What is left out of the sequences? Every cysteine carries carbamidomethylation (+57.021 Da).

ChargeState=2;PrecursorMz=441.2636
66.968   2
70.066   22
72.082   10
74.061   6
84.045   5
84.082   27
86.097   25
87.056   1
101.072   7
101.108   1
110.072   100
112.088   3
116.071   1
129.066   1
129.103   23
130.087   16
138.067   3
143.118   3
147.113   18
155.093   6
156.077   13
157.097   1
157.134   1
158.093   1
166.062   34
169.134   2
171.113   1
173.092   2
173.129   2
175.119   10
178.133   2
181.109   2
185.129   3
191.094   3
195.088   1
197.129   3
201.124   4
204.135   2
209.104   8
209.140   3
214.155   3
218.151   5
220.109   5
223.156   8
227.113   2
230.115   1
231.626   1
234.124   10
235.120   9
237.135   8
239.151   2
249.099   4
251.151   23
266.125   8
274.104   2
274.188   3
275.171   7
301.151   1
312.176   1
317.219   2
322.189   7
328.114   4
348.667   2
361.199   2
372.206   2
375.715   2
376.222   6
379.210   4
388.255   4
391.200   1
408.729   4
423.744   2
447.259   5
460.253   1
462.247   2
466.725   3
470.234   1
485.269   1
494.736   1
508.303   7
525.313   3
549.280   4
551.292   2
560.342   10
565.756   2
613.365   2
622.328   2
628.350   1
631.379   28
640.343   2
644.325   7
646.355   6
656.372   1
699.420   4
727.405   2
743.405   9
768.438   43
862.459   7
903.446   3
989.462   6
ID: IHALATGAK, 0.99
Modified residues: none | Matched intensity: 57% | Species: Streptomyces rimosus | Order taken from the database: none
Peak annotations: 74.061 -> immonium T; 84.082 -> immonium K-NH3; 86.097 -> immonium L/I; 101.072 -> internal GA-CO; 101.108 -> immonium K; 110.072 -> immonium H; 129.066 -> internal GA; 129.103 -> y1-H2O+; 130.087 -> y1-NH3+; 147.113 -> y1+; 157.134 -> internal AL-CO; 173.092 -> internal AT; 181.109 -> internal HA-CO; 185.129 -> internal AL; 201.124 -> y2-NH3+; 209.104 -> internal HA; 218.151 -> y2+; 223.156 -> a2+; 230.115 -> internal ATG; 251.151 -> b2+; 275.171 -> y3+; 301.151 -> internal ATGA; 322.189 -> b3+; 375.715 -> y8-H2O++; 376.222 -> y4+; 447.259 -> y5+; 560.342 -> y6+; 613.365 -> y7-H2O+; 631.379 -> y7+; 768.438 -> y8+

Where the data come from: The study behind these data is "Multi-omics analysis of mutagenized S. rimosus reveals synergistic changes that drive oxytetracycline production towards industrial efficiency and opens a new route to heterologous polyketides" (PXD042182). Source species: Streptomyces rimosus subsp. rimosus. The sample: material: cells. Peptides were generated by digestion with trypsin. Instrument for these spectra: Q Exactive HF. These are deconvoluted peaks, so an ion of higher charge, the precursor included, can appear at its 1+ m/z.